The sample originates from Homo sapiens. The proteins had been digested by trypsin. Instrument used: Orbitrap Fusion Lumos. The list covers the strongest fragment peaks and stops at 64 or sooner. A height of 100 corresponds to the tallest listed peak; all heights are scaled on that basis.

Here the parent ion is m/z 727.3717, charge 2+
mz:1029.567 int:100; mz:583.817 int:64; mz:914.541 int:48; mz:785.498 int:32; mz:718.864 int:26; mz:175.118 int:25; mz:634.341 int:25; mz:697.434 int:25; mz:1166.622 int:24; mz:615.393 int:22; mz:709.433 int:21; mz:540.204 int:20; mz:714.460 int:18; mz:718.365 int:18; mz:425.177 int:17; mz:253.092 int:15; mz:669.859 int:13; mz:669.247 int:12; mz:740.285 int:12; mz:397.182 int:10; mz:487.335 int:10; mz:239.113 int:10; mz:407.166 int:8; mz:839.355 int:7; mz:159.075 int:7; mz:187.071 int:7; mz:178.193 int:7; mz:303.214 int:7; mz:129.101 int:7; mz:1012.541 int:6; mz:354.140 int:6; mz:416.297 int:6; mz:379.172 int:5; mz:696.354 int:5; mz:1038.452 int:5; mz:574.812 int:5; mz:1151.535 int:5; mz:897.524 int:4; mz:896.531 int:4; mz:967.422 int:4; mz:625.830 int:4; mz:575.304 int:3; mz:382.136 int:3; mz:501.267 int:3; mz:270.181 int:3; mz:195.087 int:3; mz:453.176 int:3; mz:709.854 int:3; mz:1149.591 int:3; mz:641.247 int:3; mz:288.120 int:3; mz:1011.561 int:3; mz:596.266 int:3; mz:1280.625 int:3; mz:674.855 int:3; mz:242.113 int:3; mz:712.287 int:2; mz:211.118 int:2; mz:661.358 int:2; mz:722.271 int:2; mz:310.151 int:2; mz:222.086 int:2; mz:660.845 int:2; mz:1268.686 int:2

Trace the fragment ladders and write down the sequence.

The precursor at m/z 727.3717, charge 2+, has a neutral mass of 1452.729 Da.

For the y series, read from the C-terminus and start from water plus a proton (19.018):
y1 175.118: +156.100 = R
y2 303.214: +128.096 = K
y3 416.297: +113.083 = L/I
y4 487.335: +71.038 = A
y5 615.393: +128.058 = Q
y6 714.460: +99.067 = V
y7 785.498: +71.038 = A
y8 914.541: +129.043 = E
y9 1029.567: +115.026 = D
y10 1166.622: +137.055 = H
Last y ion to whole peptide (MH+): 287.11 = a gap, perhaps T + W

b series, N-terminal residue first, counted from a proton (1.007):
b(n) 187.071: +186.064 = a gap, perhaps W, or A + D, or E + G
b(n) 288.120: +101.049 = T
b(n) 425.177: +137.057 = H
b(n) 540.204: +115.027 = D
b(n) 669.247: +129.043 = E
b(n) 740.285: +71.038 = A
b(n) 839.355: +99.070 = V
b(n) 1038.452: +199.097 = a gap, perhaps A + Q
b(n) 1151.535: +113.083 = L/I
Mass difference, last b ion to MH+ minus H2O: 284.19 = a gap, perhaps K + R

So far the sequence reads <186.064>THDEAVQALKR, with masses in place of the unread parts. Leu and Ile weigh the same, so both are written L.

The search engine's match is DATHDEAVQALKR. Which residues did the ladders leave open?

- DA: calculated 186.064, observed 186.064
Total: 1452.732 Da calculated, 1452.729 Da from the precursor.

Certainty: confident, 99%
What each peak is:
ion	m/z
y9	1029.567
y10^2+	583.817
y8	914.541
y7	785.498
p-NH3^2+	718.864
y1	175.118
y11^2+	634.341
y6-NH3	697.434
y10	1166.622
y5	615.393
b5	540.204
y6	714.460
p-H2O^2+	718.365
b4	425.177
int(HD)	253.092
y12^2+	669.859
b6	669.247
b7	740.285
a4	397.182
y4	487.335
int(TH)	239.113
b4-H2O	407.166
b8	839.355
a2	159.075
b2	187.071
y2	303.214
y9-NH3	1012.541
int(THD)	354.140
y3	416.297
b10	1038.452
y10-H2O^2+	574.812
b11	1151.535
y8-H2O	896.531
y11-NH3^2+	625.830
y10-NH3^2+	575.304
int(HDE)	382.136
int(HDEA)	453.176
y10-NH3	1149.591
a6	641.247
b3	288.120
y9-H2O	1011.561
a7	712.287
int(TH-CO)	211.118
b7-H2O	722.271
int(ATH)	310.151